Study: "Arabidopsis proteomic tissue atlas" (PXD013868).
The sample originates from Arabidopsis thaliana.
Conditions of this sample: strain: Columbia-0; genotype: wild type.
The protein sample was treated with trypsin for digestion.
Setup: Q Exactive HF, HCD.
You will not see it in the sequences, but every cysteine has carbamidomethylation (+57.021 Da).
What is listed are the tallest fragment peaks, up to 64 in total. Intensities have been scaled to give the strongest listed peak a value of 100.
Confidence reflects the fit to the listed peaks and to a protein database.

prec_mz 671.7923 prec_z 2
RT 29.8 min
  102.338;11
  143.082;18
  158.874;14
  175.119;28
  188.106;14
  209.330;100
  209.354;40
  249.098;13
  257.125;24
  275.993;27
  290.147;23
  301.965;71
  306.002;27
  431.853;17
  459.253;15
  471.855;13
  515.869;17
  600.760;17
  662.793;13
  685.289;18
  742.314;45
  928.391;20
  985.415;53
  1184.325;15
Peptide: AANTGWGHEEDR (prob. 0.99)
PTMs: none
Molecular formula: C55H79N19O21
Theoretical neutral mass: 1341.5698 Da
Precursor mass error: +0.2 ppm
Explained intensity: 40%
Cleavages seen: 8 of 11
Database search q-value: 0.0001
Residues whose order the peaks leave open: H8-E10
Fragment ions:
  102.338;11 ?
  143.082;18 b2
  158.874;14 ?
  175.119;28 y1
  188.106;14 ?
  209.330;100 ?
  209.354;40 ?
  249.098;13 ?
  257.125;24 b3
  275.993;27 ?
  290.147;23 y2
  301.965;71 ?
  306.002;27 ?
  431.853;17 ?
  459.253;15 ?
  471.855;13 ?
  515.869;17 ?
  600.760;17 y10^2
  662.793;13 parent-H2O^2
  685.289;18 y5
  742.314;45 y6
  928.391;20 y7
  985.415;53 y8
  1184.325;15 ?